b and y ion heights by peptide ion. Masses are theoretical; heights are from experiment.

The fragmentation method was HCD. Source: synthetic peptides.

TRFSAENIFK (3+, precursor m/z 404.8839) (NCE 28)
147.113[71] [y1]
204.136[11] [y3^2]
246.632[6] [b4^2]
258.156[32] [b2]
282.150[5] [b5^2]
294.181[90] [y2]
404.714[12] [y7^2]
405.224[47] [b3]
407.265[27] [y3]
492.257[79] [b4]
521.308[66] [y4]
563.294[100] [b5]
650.351[35] [y5]
692.336[36] [b6]
721.388[10] [y6]
806.379[27] [b7]

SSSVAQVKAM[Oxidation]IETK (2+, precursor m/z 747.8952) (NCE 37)
147.113[60] [y1]
175.071[35] [b2]
248.160[100] [y2]
262.103[48] [b3]
361.172[27] [b4]
377.203[17] [y3]
432.209[17] [b5]
490.287[19] [y4]
560.267[10] [b6]
567.813[12] [y10^2]
637.323[15] [y5]
659.336[12] [b7]
708.360[33] [y6]
836.455[46] [y7]
858.468[21] [b9]
935.523[33] [y8]
1063.582[12] [y9]
1134.619[31] [y10]

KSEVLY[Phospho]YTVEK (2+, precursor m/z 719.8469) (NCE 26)
147.113[47] [y1]
216.134[24] [b2]
276.155[62] [y2]
345.177[30] [b3]
375.224[21] [y3]
444.245[33] [b4]
476.271[18] [y4]
498.228[2] [y7^2]
532.739[8] [b8^2]
547.762[2] [y8^2]
557.329[25] [b5]
639.335[24] [y5]
646.794[2] [b10^2]
655.799[2] [y10^2]
800.359[18] [b6]
882.365[51] [y6]
963.422[16] [b7]
995.449[80] [y7]
1064.470[21] [b8]
1094.517[53] [y8]
1163.538[40] [b9]
1223.560[29] [y9]
1292.581[48] [b10]
1310.592[100] [y10]

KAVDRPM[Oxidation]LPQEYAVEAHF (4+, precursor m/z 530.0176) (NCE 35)
166.086[100] [y1]
200.139[8] [b2]
272.146[1] [b7^3]
299.208[3] [b3]
301.650[9] [y5^2]
303.145[74] [y2]
334.198[1] [b6^2]
337.169[2] [y6^2]
342.192[1] [b9^3]
374.182[28] [y3]
384.878[1] [b10^3]
407.716[17] [b7^2]
414.235[4] [b4]
418.701[3] [y7^2]
427.892[2] [b11^3]
464.258[63] [b8^2]
503.225[34] [y4]
512.784[23] [b9^2]
570.336[4] [b5]
576.813[54] [b10^2]
602.293[41] [y5]
641.335[73] [b11^2]
673.330[38] [y6]
722.866[8] [b12^2]
758.385[4] [b13^2]
814.424[2] [b7]
836.394[7] [y7]
927.508[9] [b8]
965.436[3] [y8]
1152.619[1] [b10]

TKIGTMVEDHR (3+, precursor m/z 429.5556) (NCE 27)
156.593[5] [y2^2]
175.119[11] [y1]
214.106[5] [y3^2]
230.150[36] [b2]
278.627[6] [y4^2]
312.178[89] [y2]
316.675[2] [b6^2]
328.162[16] [y5^2]
343.234[13] [b3]
393.682[15] [y6^2]
400.255[3] [b4]
427.205[29] [y3]
444.206[19] [y7^2]
472.716[51] [y8^2]
501.303[9] [b5]
529.258[77] [y9^2]
556.247[100] [y4]
593.306[8] [y10^2]
632.344[35] [b6]
655.316[64] [y5]
731.412[7] [b7]
786.356[19] [y6]
887.404[6] [y7]
944.425[18] [y8]

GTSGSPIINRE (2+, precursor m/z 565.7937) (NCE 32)
159.076[7] [b2]
246.108[1] [b3]
303.130[2] [b4]
304.162[2] [y2]
371.216[36] [y6^2]
390.162[6] [b5]
414.732[4] [y7^2]
418.204[14] [y3]
531.289[24] [y4]
644.373[11] [y5]
741.425[100] [y6]
828.457[10] [y7]
885.479[15] [y8]
972.511[16] [y9]

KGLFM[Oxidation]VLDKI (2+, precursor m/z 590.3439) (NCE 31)
132.102[22] [y1]
260.197[42] [y2]
297.159[11] [b5^2]
299.208[13] [b3]
375.224[22] [y3]
446.276[13] [b4]
488.308[16] [y4]
587.376[9] [y5]
593.312[20] [b5]
692.380[40] [b6]
805.464[60] [b7]
881.480[16] [y7]
920.491[100] [b8]
1048.586[16] [b9]
1051.586[31] [y9]

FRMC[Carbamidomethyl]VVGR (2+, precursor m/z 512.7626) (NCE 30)
175.119[48] [y1]
232.140[18] [y2]
298.128[4] [b4^2]
304.177[20] [b2]
331.209[17] [y3]
347.662[4] [b5^2]
361.178[5] [y6^2]
430.277[17] [y4]
435.217[5] [b3]
439.228[10] [y7^2]
590.308[32] [y5]
595.248[12] [b4]
694.316[32] [b5]
721.348[100] [y6]
793.385[37] [b6]
850.406[32] [b7]
877.449[6] [y7]